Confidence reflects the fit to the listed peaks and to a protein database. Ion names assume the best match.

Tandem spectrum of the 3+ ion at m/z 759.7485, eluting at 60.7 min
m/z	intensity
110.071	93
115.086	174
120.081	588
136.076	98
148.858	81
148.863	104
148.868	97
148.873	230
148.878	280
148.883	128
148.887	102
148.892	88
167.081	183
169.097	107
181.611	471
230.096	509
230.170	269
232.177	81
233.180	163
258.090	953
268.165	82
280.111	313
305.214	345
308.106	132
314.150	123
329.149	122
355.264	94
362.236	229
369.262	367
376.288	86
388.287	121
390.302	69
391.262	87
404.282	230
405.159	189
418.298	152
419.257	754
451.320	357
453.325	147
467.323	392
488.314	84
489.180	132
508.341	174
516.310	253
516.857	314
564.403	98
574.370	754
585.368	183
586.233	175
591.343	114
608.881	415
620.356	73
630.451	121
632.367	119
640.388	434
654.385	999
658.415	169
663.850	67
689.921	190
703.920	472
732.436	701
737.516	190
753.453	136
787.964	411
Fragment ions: 654.385 b6++; 574.370 b5++; 120.081 Imm-F; 703.920 b7++; 787.964 b9-H2O++; 467.323 b3++; 369.262 b1++; 305.214 whole tag; 516.857 b4++; 737.516 b1+; 405.159 PC[+57.0215]F internal; 586.233 y4+; 508.341 b4-NH3++; 753.453 b8++; 489.180 y3+; 329.149 y2+; 136.076 Imm-Y
Likeliest peptide: [+304.2071]-K[+304.2071]PVVDC[+57.0215]VVSVPC[+57.0215]FY
Assignment confidence: confident
Lower-ranked matches: n/a
PTMs: a TMTpro tag on the N-terminus, a TMTpro tag on K1, carbamidomethylation on C6 and carbamidomethylation on C12
Chemical formula: C92[13C]14H167N19[15N]4O27S2
Monoisotopic mass: 2276.2194 Da
Bonds covered: 10 of 13
Protein: Heat shock 70 kDa protein 4 (HSPA4, P34932)
Location: 135-148
Residues whose order the peaks leave open: P2-V3, S9-V10, F13-Y14

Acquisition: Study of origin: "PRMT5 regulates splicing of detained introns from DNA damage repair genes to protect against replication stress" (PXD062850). The sample material stems from Homo sapiens. Digested with trypsin. Measured on Orbitrap Eclipse (HCD).